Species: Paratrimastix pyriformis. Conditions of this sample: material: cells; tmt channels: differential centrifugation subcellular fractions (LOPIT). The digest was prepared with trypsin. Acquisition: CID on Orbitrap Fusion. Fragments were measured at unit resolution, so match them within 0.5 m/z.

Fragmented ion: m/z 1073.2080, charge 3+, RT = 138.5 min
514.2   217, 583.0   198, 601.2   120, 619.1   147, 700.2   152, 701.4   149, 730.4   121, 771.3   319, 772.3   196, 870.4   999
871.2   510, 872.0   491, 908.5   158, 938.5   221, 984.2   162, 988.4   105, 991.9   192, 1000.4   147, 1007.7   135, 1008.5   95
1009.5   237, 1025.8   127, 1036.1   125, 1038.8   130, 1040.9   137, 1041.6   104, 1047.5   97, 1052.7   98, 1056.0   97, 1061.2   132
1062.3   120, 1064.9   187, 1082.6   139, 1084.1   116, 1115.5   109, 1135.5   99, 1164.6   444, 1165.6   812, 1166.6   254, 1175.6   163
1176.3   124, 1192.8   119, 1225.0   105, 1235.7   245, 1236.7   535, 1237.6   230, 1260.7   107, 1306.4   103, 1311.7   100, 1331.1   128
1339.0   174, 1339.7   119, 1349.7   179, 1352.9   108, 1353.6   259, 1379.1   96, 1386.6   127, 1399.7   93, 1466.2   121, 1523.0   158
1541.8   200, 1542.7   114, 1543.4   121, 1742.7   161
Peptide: (tmt)-WNAGIVPDGSDSIAEQIAPETHWPELR (90%)
Formula: C141[13C]4H218N37[15N]O45
Precursor mass error: -0.7 ppm
Matched intensity: 41%
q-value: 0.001
Observed mass: 3216.602 Da
Stretches of unproven order: W1-A3, G4-V6, P7-D8, G9-I13, A14-I17, P19-E20, T21-H22, P24-E25, L26-R27
Interpreted peaks:
m/z 514.2: y4
m/z 583.0: y9(2+)
m/z 601.2: b3
m/z 700.2: y5
m/z 771.3: b13(2+) or b5
m/z 870.4: b6
m/z 871.2: b6+i
m/z 938.5: y7
m/z 991.9: b17(2+)
m/z 1082.6: b8
m/z 1164.6: y9
m/z 1165.6: y21-H2O(2+)
m/z 1235.7: y10
m/z 1352.9: b23(2+)
m/z 1466.2: b25(2+)
m/z 1541.8: b13
m/z 1542.7: b13+i